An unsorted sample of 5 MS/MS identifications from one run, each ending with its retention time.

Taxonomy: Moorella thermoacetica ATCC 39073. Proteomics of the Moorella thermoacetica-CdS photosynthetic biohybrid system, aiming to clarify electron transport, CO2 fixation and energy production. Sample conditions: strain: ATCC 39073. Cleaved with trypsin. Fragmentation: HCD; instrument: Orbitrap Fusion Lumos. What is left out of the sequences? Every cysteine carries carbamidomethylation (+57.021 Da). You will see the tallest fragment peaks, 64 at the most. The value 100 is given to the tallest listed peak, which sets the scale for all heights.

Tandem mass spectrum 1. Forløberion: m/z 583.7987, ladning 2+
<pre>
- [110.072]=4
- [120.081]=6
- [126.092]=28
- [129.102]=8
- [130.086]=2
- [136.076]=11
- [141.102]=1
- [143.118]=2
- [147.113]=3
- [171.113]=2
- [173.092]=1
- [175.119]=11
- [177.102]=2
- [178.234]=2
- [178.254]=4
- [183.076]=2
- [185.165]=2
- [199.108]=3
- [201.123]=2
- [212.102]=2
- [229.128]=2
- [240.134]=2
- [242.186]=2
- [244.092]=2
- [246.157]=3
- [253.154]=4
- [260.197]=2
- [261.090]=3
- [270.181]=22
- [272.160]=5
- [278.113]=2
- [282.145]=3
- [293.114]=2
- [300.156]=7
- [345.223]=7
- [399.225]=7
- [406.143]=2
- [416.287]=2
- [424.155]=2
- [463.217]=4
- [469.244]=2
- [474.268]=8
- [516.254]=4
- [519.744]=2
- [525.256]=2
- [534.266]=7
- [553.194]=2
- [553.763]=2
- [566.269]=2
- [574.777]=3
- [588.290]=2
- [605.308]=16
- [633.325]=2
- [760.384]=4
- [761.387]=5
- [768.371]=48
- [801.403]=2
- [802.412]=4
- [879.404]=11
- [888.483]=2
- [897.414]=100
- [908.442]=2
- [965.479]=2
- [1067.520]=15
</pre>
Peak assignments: {"175.119": "y1", "246.157": "y2", "345.223": "y3", "474.268": "y4", "605.308": "y5", "768.371": "y6", "897.414": "y7", "1067.520": "y8", "534.266": "y8^2", "270.181": "b2", "399.225": "b3", "229.128": "y2-NH3", "879.404": "y7-H2O", "525.256": "y8-H2O^2", "253.154": "b2-NH3", "242.186": "a2", "171.113": "internal VA", "261.090": "internal ME", "272.160": "internal K(+42.01)E-CO", "282.145": "internal K(+42.01)E-H2O", "293.114": "internal EY", "300.156": "internal K(+42.01)E", "406.143": "internal EYM-H2O", "424.155": "internal EYM", "463.217": "internal K(+42.01)EY", "553.194": "internal EYME", "126.092": "immonium K(ac)-NH3", "136.076": "immonium Y", "143.118": "immonium K(ac)"}
Match: VK(+42.01)EYMEVAR
Conf.: 90%
RT: 41.4 min

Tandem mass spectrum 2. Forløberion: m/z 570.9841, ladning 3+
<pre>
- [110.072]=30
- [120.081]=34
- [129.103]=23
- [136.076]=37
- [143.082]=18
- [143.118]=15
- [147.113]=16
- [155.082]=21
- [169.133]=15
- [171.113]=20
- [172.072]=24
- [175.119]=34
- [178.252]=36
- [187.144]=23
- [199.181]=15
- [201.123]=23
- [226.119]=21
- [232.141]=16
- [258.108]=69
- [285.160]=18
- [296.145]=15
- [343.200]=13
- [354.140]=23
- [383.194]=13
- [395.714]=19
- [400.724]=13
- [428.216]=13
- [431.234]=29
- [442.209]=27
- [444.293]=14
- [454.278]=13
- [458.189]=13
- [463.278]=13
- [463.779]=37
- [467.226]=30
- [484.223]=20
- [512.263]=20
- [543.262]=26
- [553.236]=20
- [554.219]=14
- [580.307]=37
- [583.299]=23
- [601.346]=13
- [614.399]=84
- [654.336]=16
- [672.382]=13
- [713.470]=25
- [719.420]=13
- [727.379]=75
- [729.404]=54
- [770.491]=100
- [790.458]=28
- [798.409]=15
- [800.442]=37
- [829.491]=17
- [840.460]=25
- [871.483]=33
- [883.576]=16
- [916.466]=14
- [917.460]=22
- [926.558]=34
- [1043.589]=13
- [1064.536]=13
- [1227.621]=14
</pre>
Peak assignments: {"147.113": "y1", "454.278": "y4", "601.346": "y5", "672.382": "y6", "729.404": "y7", "800.442": "y8", "400.724": "y8^2", "871.483": "y9", "354.140": "b3", "467.226": "b4", "580.307": "b5", "727.379": "b6", "840.460": "b7", "129.103": "y1-H2O", "201.123": "y2-NH3", "110.072": "immonium H", "120.081": "immonium F"}
Match: TDHILFIAAGAFHVAK
Conf.: 99%
RT: 75.0 min

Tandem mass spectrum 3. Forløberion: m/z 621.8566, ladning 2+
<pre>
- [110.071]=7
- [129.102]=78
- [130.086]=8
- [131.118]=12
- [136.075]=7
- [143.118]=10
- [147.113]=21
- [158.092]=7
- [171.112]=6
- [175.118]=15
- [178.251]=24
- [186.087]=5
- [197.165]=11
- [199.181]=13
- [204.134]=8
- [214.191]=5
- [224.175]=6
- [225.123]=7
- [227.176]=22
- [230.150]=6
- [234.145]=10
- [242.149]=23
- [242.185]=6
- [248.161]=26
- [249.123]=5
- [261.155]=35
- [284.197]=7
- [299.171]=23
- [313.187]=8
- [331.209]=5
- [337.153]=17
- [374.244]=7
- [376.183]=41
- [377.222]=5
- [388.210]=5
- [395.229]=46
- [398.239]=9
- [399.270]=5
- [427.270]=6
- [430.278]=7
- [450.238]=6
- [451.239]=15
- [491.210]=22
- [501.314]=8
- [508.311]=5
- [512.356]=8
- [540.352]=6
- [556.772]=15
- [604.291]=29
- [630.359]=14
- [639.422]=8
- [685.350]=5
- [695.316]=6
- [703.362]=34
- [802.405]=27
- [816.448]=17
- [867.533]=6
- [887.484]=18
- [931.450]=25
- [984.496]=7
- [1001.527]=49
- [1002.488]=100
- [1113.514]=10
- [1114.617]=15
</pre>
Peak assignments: {"147.113": "y1", "204.134": "y2", "261.155": "y3", "376.183": "y4", "491.210": "y5", "604.291": "y6", "703.362": "y7", "816.448": "y8", "887.484": "y9", "1001.527": "y10", "1114.617": "y11", "242.185": "b2", "427.270": "b4", "540.352": "b5", "639.422": "b6", "867.533": "b8", "129.102": "y1-H2O", "130.086": "y1-NH3", "685.350": "y7-H2O", "984.496": "y10-NH3", "224.175": "b2-H2O", "214.191": "a2", "399.270": "a4", "512.356": "a5", "284.197": "internal AIV", "299.171": "internal INA", "398.239": "internal NAIV"}
Match: KINAIVLDN(+0.98)GGK
Conf.: 99%
RT: 30.3 min

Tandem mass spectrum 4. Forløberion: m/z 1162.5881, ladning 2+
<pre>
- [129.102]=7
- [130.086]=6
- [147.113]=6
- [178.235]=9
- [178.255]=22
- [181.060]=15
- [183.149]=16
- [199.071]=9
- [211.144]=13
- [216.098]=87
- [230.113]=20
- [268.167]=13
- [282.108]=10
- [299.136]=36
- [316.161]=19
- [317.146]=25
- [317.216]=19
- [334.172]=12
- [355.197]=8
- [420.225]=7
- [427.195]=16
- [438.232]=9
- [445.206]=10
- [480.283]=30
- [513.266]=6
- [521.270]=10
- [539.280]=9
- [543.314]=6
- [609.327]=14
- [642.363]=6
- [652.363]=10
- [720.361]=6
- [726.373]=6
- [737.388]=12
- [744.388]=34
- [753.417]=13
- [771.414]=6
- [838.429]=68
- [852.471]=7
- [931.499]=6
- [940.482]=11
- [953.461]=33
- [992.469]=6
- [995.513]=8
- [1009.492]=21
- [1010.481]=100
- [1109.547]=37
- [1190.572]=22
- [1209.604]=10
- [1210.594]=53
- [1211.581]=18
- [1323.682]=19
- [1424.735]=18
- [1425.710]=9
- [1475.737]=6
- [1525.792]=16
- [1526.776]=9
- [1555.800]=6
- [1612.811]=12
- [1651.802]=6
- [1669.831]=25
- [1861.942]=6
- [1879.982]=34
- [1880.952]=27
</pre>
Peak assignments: {"147.113": "y1", "317.216": "y3", "480.283": "y4", "609.327": "y5", "737.388": "y6", "838.429": "y7", "953.461": "y8", "1010.481": "y9", "1109.547": "y10", "1210.594": "y11", "1323.682": "y12", "1424.735": "y13", "1525.792": "y14", "1612.811": "y15", "1669.831": "y16", "1879.982": "y18", "940.482": "y18^2", "216.098": "b2", "317.146": "b3", "445.206": "b4", "129.102": "y1-H2O", "130.086": "y1-NH3", "720.361": "y6-NH3", "992.469": "y9-H2O", "1651.802": "y16-H2O", "1861.942": "y18-H2O", "995.513": "y19-H2O^2", "199.071": "b2-NH3", "299.136": "b3-H2O", "427.195": "b4-H2O", "183.149": "internal PL-CO", "211.144": "internal PL", "230.113": "internal QT", "268.167": "internal PLG", "355.197": "internal PLGS"}
Match: SQTQPLGSTTLTVGN(+0.98)TQEYGLK
Conf.: 99%
RT: 75.4 min

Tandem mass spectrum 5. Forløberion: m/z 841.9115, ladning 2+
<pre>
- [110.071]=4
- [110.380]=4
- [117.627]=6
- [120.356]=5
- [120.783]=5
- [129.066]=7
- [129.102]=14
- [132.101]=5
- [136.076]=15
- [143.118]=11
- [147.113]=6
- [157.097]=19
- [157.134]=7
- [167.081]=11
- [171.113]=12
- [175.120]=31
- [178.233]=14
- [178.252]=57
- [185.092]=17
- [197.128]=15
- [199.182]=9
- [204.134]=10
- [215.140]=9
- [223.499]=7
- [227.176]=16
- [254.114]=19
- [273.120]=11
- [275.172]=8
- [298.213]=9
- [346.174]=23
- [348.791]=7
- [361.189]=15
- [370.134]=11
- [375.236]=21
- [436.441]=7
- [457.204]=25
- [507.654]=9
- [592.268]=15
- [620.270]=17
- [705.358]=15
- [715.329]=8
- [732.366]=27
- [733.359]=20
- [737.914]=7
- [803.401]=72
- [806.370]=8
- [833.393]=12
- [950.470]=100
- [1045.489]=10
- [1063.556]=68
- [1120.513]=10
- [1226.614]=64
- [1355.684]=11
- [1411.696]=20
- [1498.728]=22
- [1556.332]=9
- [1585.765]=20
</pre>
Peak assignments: {"175.120": "y1", "375.236": "y3", "732.366": "y6", "803.401": "y7", "950.470": "y8", "1063.556": "y9", "1226.614": "y10", "1411.696": "y12", "1498.728": "y13", "1585.765": "y14", "185.092": "b2", "457.204": "b5", "620.270": "b6", "733.359": "b7", "167.081": "b2-H2O", "254.114": "b3-H2O", "157.097": "a2", "705.358": "a7", "833.393": "prec-NH3^2", "273.120": "internal SGQ", "136.076": "immonium Y"}
Match: PSSGQYLFANQDVTR
Conf.: 99%
RT: 56.7 min